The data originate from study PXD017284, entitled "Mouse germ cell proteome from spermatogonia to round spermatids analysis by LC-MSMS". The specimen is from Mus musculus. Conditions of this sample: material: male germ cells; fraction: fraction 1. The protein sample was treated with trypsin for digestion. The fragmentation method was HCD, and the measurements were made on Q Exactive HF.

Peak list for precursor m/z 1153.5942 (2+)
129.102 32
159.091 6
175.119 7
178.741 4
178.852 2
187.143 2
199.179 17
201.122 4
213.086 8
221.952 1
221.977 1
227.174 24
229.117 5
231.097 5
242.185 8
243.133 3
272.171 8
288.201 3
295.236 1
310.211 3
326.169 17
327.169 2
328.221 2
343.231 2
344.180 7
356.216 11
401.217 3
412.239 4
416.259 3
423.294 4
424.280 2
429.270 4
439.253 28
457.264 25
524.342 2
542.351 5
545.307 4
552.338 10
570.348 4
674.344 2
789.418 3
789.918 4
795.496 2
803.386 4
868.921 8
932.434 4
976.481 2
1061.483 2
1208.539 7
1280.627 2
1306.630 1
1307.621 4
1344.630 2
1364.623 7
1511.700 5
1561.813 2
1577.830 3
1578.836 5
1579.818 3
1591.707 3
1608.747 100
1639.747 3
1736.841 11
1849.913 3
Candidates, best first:
#1 LIETLKPFGVFEEEEELQR (very high)
Modifications: none
Chemical formula: C105H164N24O34
Share of listed intensity explained: 75%
Bonds covered: 16 of 18
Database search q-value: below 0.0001
Protein's organism: Mus musculus
Measured neutral mass: 2305.174 Da
Order not shown by the fragments: L17-Q18
Labelled peaks:
  175.119 y1
  199.179 a2
  213.086 internal ET-H2O
  227.174 b2
  231.097 internal ET
  242.185 internal LK
  243.133 internal IE
  326.169 internal IET-H2O
  328.221 a3
  343.231 internal TLK
  344.180 internal IET
  356.216 b3
  401.217 internal PFGV
  416.259 y3
  429.270 a4
  439.253 b4-H2O
  457.264 b4
  542.351 a5
  545.307 y4
  552.338 b5-H2O
  570.348 b5
  674.344 y5
  795.496 b7
  803.386 y6
  868.921 y14^2
  932.434 y7
  1061.483 y8
  1208.539 y9
  1307.621 y10
  1364.623 y11
  1511.700 y12
  1591.707 y13-NH3
  1608.747 y13
  1736.841 y14
  1849.913 y15